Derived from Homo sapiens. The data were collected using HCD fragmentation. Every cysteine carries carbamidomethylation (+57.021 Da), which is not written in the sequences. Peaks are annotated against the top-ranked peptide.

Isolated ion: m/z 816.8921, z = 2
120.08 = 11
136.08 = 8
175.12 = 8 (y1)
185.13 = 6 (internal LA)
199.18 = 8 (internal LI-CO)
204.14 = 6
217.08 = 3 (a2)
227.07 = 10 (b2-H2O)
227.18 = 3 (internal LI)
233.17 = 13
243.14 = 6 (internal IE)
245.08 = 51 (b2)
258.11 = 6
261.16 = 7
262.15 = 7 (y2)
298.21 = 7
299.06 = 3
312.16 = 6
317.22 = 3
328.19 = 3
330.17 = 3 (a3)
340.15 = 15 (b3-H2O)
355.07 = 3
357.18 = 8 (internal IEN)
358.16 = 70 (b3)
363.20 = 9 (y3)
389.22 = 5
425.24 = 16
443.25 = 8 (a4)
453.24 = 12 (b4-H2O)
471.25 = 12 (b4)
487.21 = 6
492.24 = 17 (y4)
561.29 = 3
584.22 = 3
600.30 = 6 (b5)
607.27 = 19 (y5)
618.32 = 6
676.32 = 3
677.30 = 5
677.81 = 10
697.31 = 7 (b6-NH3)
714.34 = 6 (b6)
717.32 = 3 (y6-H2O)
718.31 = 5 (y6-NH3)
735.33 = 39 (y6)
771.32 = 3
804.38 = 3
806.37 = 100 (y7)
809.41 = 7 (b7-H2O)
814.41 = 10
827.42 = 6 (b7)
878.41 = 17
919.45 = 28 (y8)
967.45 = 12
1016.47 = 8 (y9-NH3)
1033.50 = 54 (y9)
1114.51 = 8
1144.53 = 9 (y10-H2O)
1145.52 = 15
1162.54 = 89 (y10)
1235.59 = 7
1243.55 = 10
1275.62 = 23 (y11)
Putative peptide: EDLIENLAQDETSR (secure, 99%)
Precursor error: +3.5 ppm; Explained intensity: 75%; Bonds covered: 12 of 13; Protein: Protein Mdm4 (MDM4, O15151); Protein positions: 172-185; Residues the ladder does not order: E1-D2